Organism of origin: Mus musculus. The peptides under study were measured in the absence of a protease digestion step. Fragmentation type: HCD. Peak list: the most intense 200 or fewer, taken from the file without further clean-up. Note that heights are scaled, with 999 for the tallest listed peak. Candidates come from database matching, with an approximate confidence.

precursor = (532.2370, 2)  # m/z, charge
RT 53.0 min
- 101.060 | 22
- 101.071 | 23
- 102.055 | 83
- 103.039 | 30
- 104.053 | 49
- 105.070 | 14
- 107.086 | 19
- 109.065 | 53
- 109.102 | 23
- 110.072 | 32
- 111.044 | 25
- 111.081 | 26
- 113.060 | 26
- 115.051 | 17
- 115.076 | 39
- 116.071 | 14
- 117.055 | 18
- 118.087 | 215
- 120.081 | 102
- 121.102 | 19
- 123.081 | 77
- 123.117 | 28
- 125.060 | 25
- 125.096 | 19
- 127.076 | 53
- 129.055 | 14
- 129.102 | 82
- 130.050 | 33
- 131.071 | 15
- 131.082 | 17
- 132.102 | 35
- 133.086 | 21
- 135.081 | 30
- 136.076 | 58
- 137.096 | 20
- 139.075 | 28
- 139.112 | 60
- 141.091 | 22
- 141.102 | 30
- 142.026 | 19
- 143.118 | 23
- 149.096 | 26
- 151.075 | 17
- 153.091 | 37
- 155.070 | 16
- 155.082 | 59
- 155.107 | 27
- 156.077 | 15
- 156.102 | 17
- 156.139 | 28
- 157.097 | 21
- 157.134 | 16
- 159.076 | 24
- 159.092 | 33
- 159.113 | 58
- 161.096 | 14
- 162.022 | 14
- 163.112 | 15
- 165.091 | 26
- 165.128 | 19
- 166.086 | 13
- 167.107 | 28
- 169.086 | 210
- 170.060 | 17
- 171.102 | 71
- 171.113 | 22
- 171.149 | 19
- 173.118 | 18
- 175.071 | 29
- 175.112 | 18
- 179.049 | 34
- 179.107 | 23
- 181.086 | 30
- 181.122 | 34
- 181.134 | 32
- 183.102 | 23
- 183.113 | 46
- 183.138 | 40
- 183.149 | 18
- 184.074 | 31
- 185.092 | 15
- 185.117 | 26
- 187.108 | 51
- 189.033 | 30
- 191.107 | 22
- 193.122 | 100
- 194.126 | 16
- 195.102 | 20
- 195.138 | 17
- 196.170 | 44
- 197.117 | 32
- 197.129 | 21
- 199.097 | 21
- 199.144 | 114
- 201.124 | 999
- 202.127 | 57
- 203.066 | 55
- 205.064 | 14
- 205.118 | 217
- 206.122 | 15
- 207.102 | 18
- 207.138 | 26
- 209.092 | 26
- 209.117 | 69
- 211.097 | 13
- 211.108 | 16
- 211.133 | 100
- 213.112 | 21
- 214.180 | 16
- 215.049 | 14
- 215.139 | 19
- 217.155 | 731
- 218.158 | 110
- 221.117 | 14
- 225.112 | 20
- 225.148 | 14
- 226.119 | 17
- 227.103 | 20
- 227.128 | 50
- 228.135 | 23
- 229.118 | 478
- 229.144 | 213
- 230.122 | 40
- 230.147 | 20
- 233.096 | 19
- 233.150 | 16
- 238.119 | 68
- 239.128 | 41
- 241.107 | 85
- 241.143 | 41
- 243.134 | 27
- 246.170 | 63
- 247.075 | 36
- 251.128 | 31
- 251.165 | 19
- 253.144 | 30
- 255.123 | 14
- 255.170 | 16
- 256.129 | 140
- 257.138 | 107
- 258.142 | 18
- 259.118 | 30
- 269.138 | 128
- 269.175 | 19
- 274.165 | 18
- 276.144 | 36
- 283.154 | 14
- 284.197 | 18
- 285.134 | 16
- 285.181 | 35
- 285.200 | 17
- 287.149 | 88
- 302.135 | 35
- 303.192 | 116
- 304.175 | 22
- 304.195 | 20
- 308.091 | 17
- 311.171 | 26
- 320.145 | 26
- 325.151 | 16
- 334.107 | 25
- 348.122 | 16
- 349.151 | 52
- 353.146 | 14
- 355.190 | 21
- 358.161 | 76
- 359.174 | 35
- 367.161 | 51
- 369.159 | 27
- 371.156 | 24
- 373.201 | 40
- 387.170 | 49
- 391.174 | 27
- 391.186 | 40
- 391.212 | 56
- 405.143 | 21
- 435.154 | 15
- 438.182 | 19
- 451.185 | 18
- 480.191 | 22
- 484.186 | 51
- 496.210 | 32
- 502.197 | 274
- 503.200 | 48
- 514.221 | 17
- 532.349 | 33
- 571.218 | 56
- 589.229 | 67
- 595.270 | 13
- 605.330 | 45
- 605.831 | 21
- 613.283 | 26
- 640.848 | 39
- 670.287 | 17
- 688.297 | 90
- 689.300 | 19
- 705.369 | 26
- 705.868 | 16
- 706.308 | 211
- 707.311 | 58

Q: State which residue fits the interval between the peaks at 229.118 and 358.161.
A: Peak-to-peak difference 129.043; matches glutamate (E), residue mass 129.043.

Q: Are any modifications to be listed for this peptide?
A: No, nothing to report.

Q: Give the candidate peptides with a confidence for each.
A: DLEPGTMDSV
How sure: 99%

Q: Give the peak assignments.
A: a2 201.124 | b2 229.118 | int PGTMD 502.197 | y2 205.118 | y1 118.087 | y7 706.308 | int PGT 256.129 | y7-H2O 688.297 | imm E 102.055 | b3 358.161 | int PGT-H2O 238.119 | int PGTMDS 589.229 | y7 iso1 707.311 | a2 iso1 202.127 | y2-H2O 187.108 | imm M 104.053 | int PGTM 387.170 | int PGTMD iso1 503.200 | b2 iso1 230.122 | y3-H2O 302.135 | y3 320.145 | b6 613.283 | int MDS 334.107 | int GTMD 405.143 | y7-H2O iso1 689.300 | y4 451.185 | int TMD 348.122 | b2-H2O 211.108 | y2 iso1 206.122 | int TMDS 435.154 | b6-H2O 595.270

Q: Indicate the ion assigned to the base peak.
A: m/z 201.124 is due to a2, that is, the first 2 residues (DL), charge 1+, minus CO.

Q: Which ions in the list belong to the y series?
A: y1, y2, y3, y4 and y7.